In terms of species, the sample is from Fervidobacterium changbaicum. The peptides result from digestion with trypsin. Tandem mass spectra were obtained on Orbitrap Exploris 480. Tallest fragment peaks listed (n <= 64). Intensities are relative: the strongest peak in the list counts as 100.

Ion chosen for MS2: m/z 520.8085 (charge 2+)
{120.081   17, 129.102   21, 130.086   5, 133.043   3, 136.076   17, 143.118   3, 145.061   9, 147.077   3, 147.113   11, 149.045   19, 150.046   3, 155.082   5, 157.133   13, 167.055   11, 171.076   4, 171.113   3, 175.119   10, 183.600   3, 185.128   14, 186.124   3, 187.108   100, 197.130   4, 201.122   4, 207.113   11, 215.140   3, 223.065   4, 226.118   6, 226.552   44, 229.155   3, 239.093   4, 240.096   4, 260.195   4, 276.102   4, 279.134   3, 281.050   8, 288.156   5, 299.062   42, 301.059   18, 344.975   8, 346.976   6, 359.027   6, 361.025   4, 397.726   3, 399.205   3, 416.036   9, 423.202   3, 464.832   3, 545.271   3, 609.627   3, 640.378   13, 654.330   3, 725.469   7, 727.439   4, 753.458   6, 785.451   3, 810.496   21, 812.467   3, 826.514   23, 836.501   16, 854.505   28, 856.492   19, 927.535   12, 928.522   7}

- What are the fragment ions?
  187.108 y(2) +PA | 288.156 y(3) +T | 785.451 y(7) | 856.492 y(8) +A | 927.535 y(9) +A | 185.128 b(2) +IA | 640.378 b(6) | 753.458 b(7) +I | 854.505 b(8) +T | 836.501 b(8)-H2O | 157.133 a(2) | 725.469 a(7) | 826.514 a(8)

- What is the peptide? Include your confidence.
  IAALRDITPA, confident

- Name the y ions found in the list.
  y2, y3, y7, y8 and y9.

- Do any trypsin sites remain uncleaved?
  The enzyme failed to cut after R5, giving a count of 1.

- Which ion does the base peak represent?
  m/z 187.108, ion y(2), the last 2 residues (PA), charge 1+.